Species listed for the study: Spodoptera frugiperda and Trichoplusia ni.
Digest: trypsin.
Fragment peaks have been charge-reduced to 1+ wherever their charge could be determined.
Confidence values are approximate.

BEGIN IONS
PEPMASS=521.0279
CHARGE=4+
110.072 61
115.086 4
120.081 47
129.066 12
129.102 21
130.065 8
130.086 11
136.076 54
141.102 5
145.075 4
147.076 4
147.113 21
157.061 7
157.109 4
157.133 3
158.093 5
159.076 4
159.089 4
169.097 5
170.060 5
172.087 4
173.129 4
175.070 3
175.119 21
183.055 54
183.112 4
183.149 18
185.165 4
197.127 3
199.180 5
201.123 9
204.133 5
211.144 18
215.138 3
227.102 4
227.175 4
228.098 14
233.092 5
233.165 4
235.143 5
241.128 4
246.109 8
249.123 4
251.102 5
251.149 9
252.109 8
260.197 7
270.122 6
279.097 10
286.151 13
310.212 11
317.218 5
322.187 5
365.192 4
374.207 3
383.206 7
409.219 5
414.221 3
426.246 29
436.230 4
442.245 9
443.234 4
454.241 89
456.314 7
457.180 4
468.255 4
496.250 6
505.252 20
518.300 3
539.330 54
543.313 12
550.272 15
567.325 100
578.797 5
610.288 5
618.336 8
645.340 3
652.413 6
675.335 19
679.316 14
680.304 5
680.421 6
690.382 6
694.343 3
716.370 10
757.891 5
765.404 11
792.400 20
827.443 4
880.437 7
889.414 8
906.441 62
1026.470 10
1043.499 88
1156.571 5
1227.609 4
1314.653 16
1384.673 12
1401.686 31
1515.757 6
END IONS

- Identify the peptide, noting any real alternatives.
  REPAILSSALHNIENNFR - near certain

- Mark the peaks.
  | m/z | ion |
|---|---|
| 110.072 | imm H |
| 120.081 | imm F |
| 141.102 | PA-CO internal |
| 147.076 | SS-CO internal |
| 157.061 | SS-H2O internal |
| 157.109 | y1-H2O |
| 158.093 | y1-NH3 |
| 159.076 | SA internal |
| 169.097 | PA internal |
| 173.129 | LS-CO internal |
| 175.070 | SS internal |
| 175.119 | y1 |
| 183.112 | LS-H2O internal |
| 199.180 | IL-CO internal |
| 201.123 | LS internal |
| 227.102 | EP internal |
| 227.175 | IL internal |
| 228.098 | SSA-H2O internal |
| 246.109 | SSA internal |
| 251.149 | LH internal |
| 252.109 | HN internal |
| 286.151 | b2 |
| 322.187 | y2 |
| 365.192 | b3-H2O |
| 383.206 | b3 |
| 409.219 | SALH internal |
| 426.246 | a4 |
| 436.230 | y3 |
| 454.241 | b4 |
| 539.330 | a5 |
| 550.272 | y4 |
| 567.325 | b5 |
| 578.797 | y9 2+ |
| 679.316 | y5 |
| 757.891 | y13 2+ |
| 792.400 | y6 |
| 889.414 | y7-NH3 |
| 906.441 | y7 |
| 1026.470 | y8-NH3 |
| 1043.499 | y8 |
| 1314.653 | y11 |
| 1401.686 | y12 |

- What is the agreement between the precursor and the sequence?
  The computed m/z is 521.0276; the error is therefore +0.5 ppm.